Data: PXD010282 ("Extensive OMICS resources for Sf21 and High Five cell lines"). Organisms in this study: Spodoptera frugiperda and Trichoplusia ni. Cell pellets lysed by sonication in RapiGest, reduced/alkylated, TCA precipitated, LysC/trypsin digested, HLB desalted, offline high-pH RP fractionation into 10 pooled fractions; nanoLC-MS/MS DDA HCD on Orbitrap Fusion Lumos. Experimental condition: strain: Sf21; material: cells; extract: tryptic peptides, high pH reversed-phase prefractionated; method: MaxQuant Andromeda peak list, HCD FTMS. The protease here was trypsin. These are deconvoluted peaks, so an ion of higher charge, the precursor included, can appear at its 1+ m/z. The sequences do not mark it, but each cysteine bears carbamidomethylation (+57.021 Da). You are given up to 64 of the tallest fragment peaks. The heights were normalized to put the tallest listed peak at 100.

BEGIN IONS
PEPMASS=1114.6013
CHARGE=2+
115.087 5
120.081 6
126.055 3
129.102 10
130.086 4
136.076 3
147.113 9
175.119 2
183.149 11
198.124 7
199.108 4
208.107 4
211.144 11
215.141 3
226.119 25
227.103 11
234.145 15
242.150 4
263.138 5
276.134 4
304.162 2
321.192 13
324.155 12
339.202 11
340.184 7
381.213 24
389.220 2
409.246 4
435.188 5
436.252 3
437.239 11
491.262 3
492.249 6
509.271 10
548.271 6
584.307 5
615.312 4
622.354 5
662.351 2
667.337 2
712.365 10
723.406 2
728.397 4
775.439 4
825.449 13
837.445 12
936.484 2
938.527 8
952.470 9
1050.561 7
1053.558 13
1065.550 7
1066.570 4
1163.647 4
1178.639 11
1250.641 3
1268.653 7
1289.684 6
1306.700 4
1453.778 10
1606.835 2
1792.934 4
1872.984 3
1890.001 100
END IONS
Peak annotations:
147.113  y1 +K
234.145  y2 +S
381.213  y3 +F
509.271  y4 +Q
622.354  y5 +L
723.406  y6 +T
837.445  y7 +N
952.470  y8 +D
1065.550  y9 +I
1178.639  y10 +I
1306.700  y11 +Q
1453.778  y12 +F
1792.934  y15 +PEL
1890.001  y16 +P
211.144  b2 +IP
339.202  b3 +Q
436.252  b4 +P
662.351  b6 +PE
775.439  b7 +L
1050.561  b9 +FQ
1163.647  b10 +I
1606.835  b14
129.102  y1-H2O
130.086  y1-NH3
491.262  y4-H2O
492.249  y4-NH3
1289.684  y11-NH3
1872.984  y16-NH3
321.192  b3-H2O
183.149  a2
198.124  internal PQ-CO
199.108  internal PE-CO
215.141  internal TL
226.119  internal PQ
227.103  internal PE
242.150  internal QI
276.134  internal FQ
324.155  internal PPE
340.184  internal PEL
389.220  internal LFQ
437.239  internal PPEL
584.307  internal PPELF
615.312  internal PELFQ
712.365  internal PPELFQ
728.397  internal PELFQI
120.081  imm(F)
Best hit: IPQPPELFQIIDNTLQFSK (0.99)
Modified residues: none | Molecular formula: C104H162N24O30 | Monoisotopic mass: 2227.1889 Da | Precursor mass error: -0.4 ppm | Cleavages seen: 16 of 18 | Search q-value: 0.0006 | Measured neutral mass: 2227.188 Da | Residues whose order the peaks leave open: I1-P2, P5-E6